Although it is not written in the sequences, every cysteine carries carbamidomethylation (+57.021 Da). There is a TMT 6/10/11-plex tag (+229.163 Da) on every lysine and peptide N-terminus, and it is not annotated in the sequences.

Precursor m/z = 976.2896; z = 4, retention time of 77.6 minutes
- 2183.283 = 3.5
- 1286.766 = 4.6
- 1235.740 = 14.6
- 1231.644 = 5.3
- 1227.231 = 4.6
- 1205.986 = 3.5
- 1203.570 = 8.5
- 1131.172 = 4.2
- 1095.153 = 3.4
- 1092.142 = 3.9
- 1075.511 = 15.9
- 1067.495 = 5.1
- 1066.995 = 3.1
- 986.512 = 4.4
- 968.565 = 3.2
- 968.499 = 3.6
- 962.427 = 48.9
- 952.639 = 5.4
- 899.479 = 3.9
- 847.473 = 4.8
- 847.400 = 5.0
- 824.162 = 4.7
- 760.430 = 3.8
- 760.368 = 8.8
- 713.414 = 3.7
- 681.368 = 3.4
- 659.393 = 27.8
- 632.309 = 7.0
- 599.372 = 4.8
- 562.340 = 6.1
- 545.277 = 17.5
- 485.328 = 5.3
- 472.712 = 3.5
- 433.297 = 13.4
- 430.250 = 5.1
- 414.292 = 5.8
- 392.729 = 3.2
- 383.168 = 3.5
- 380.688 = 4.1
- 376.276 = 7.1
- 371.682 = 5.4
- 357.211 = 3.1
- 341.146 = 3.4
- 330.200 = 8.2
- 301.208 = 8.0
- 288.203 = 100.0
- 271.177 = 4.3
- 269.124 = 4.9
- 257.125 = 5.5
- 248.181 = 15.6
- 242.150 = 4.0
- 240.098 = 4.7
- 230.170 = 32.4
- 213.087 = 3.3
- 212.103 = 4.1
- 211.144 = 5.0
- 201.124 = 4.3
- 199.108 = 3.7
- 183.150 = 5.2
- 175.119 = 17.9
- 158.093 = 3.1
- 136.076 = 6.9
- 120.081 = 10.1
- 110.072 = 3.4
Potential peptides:
  AEDSQSDIQQTPLASLLKPLPAGDRQPLADLR - 90%
Modifications: only the fixed ones
Molecular formula: C164[13C]8H287N45[15N]2O55
Calculated monoisotopic mass: 3901.1315 Da
Explained intensity: 61%
Bonds covered: 14 of 31
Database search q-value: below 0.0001
Organism: Synechococcus elongatus
Precursor neutral mass: 3901.129 Da
Order taken from the database: Q10-T11, P12-A14, S15-D24, R25-D30
Ions assigned: 158.093 (y1-NH3) | 175.119 (y1) | 183.150 (int(PL-CO)) | 199.108 (int(TP)) | 201.124 (int(SL)) | 211.144 (int(PL)) | 230.170 (intact tag) | 242.150 (int(IQ)) | 257.125 (int(QQ)) | 271.177 (y2-NH3) | 288.203 (y2) | 301.208 (b1) | 341.146 (int(PAGD)) | 430.250 (b2) | 545.277 (b3) | 632.309 (b4) | 760.368 (b5) | 824.162 (y21(3+)) | 847.400 (b6) | 962.427 (b7) | 968.565 (y8) | 1075.511 (b8) | 1095.153 (y18(2+)) | 1203.570 (b9) | 1227.231 (y21-NH3(2+)) | 1235.740 (y21(2+))

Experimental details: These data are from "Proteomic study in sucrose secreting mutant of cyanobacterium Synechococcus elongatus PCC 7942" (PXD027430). Sample origin: Synechococcus elongatus PCC 7942 = FACHB-805. Protein pellets digested with trypsin in ammonium bicarbonate/trifluoroethanol after TCEP/iodoacetamide; C18 StageTip cleanup; TMT labelling, pooled, SepPak cleanup; nanoLC C18 125 min gradient; Q Exactive HF-X, top-10 HCD. Experimental condition: strain: PCC 7942. Proteolytic enzyme: trypsin.